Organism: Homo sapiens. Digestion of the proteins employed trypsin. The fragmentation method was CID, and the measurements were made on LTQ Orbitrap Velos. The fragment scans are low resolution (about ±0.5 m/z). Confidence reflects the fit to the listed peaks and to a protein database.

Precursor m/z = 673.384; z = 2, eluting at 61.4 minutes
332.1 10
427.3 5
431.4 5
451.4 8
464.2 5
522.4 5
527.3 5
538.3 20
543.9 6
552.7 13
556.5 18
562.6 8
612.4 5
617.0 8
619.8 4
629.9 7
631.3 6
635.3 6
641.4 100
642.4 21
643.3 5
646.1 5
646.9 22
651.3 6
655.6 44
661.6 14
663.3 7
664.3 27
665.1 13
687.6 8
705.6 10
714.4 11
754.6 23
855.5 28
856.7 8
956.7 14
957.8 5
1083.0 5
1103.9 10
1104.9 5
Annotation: {"y3": 332.1, "y4": 431.4, "y6": 641.4, "y7": 754.6, "y8": 855.5, "y9": 956.7, "y10": 1103.9, "y10^2+": 552.7, "b6": 705.6, "y5-NH3": 527.3, "b6-H2O": 687.6, "p-H2O^2+": 664.3, "y6 isotope": 642.4, "y8 isotope": 856.7, "y9 isotope": 957.8, "y10 isotope": 1104.9}
Best hit: ELFTTLPIVQGK, 99%
Cleavages seen: 7 of 11
Protein match: Ribonuclease P protein subunit p30 (RPP30, P78346)
Protein positions: 56-67
Precursor neutral mass: 1344.753 Da
Order taken from the database: E1-L2, P7-I8, Q10-K12